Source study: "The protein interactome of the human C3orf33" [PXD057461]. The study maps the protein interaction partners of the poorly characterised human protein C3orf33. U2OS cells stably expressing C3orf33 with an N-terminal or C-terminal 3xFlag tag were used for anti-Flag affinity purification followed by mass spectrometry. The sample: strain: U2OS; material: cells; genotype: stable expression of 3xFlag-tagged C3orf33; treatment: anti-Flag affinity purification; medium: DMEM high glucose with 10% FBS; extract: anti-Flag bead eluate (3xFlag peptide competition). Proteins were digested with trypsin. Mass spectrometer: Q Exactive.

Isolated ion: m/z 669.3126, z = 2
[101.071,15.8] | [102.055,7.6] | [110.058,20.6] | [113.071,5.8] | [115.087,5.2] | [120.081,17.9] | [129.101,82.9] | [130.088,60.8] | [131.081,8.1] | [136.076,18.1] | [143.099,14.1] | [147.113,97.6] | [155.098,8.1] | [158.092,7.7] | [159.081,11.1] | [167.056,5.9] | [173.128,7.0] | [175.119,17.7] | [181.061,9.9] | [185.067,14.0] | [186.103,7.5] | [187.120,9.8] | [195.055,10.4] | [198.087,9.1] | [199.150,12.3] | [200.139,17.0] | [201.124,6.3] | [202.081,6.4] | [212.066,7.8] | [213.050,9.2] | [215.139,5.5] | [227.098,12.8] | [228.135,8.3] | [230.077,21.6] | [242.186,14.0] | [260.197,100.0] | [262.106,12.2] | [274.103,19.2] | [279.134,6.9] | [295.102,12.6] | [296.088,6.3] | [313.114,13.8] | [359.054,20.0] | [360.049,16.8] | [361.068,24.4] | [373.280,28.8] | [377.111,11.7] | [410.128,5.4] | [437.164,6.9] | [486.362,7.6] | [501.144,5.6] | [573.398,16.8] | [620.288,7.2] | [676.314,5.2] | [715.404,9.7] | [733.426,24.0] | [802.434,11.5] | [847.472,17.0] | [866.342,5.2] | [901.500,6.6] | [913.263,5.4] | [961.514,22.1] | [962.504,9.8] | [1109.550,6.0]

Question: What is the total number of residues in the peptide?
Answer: 11 residues.

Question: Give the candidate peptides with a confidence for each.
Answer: DNM[Oxidation]NNC[Carbamidomethyl]SLILK (confident)

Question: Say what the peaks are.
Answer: 147.113 -> y1, 260.197 -> y2, 373.280 -> y3, 486.362 -> y4, 573.398 -> y5, 733.426 -> y6, 847.472 -> y7, 961.514 -> y8, 230.077 -> b2, 377.111 -> b3, 129.101 -> y1-H2O, 130.088 -> y1-NH3, 242.186 -> y2-H2O, 212.066 -> b2-H2O, 213.050 -> b2-NH3, 313.114 -> b3-CH4SO, 202.081 -> a2, 173.128 -> int(SL-CO), 201.124 -> int(SL)

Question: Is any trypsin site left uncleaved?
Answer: None.